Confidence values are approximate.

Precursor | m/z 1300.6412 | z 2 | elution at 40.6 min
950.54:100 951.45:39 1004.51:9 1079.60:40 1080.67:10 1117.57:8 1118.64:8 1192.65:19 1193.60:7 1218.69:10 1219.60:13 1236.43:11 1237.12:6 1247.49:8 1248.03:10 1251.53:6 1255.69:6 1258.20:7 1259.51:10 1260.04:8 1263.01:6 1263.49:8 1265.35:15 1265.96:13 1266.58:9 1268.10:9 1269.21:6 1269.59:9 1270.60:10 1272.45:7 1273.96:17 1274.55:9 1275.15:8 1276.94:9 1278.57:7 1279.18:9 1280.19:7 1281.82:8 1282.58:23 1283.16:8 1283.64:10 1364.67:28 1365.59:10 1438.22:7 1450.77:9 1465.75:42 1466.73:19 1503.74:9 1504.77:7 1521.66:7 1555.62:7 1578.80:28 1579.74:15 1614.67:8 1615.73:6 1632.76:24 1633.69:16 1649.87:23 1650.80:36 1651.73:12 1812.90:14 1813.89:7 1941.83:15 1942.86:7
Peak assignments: [(950.54, "y8"), (1004.51, "b10-H2O"), (1079.60, "y9"), (1080.67, "y9 13C"), (1117.57, "b11-H2O"), (1118.64, "b11-NH3"), (1192.65, "y10"), (1193.60, "y10 13C"), (1218.69, "b12-H2O"), (1219.60, "b12-NH3"), (1364.67, "y11"), (1365.59, "y11 13C"), (1465.75, "y12"), (1466.73, "y12 13C"), (1503.74, "b14-H2O"), (1521.66, "b14"), (1578.80, "y13"), (1579.74, "y13 13C"), (1632.76, "b15-H2O"), (1633.69, "b15-H2O 13C"), (1649.87, "y14"), (1650.80, "b15"), (1651.73, "b15 13C"), (1812.90, "y15"), (1813.89, "y15 13C"), (1941.83, "y16"), (1942.86, "y16 13C")]
Best candidate: TVSGNTVEYALTD[+57.0215]LEPATEYTLR
ID confidence: 40%
Measured neutral mass: 2599.268 Da

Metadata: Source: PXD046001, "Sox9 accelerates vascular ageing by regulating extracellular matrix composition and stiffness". Source species: Homo sapiens. Experimental condition: strain: primary aortic vascular smooth muscle cells; material: decellularized extracellular matrix; genotype: control; cell state: replicatively senescent (late passage). Digestion enzyme: trypsin. Source instrument: Orbitrap Fusion Lumos. The fragment scans are low resolution (about ±0.5 m/z).